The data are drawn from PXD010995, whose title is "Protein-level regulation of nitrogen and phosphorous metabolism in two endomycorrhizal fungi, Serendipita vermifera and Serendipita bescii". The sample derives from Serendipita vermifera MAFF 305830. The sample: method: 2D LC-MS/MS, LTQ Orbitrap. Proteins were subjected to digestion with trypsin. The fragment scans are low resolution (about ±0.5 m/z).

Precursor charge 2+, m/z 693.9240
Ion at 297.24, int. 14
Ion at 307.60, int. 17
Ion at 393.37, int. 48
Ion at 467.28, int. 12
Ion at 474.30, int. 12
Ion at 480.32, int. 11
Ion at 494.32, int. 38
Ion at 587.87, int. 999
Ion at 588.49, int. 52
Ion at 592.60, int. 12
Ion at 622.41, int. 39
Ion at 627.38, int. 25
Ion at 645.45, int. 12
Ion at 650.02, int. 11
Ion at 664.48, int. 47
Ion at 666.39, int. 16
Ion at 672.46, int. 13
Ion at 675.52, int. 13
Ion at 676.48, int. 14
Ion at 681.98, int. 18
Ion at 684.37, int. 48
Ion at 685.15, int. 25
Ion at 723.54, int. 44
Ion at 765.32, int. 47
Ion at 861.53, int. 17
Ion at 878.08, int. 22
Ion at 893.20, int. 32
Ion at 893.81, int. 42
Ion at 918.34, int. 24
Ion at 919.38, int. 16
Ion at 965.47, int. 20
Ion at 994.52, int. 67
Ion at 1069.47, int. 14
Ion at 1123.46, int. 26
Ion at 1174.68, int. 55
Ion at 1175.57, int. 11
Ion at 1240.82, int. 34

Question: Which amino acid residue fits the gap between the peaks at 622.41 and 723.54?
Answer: The observed gap, 101.13, agrees with the residue mass of threonine (T), 101.05.

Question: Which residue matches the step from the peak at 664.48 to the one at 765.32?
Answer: gap=100.84; residue=threonine (T); residue mass=101.05

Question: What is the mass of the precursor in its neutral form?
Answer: Applying (m/z − 1.00728) × 2 yields 1385.833 Da.

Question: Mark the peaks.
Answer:
- y3, 393.37
- y4, 494.32
- y12^2+, 587.87
- b7, 622.41
- y6, 664.48
- b8, 723.54
- y7, 765.32
- b10, 893.81
- b11, 994.52
- y12, 1174.68
- y12 13C, 1175.57
- b13, 1240.82

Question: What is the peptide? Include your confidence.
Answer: VIPAGAITGLTFVK
Certainty: 99%

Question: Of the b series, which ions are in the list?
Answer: b7, b8, b10, b11 and b13.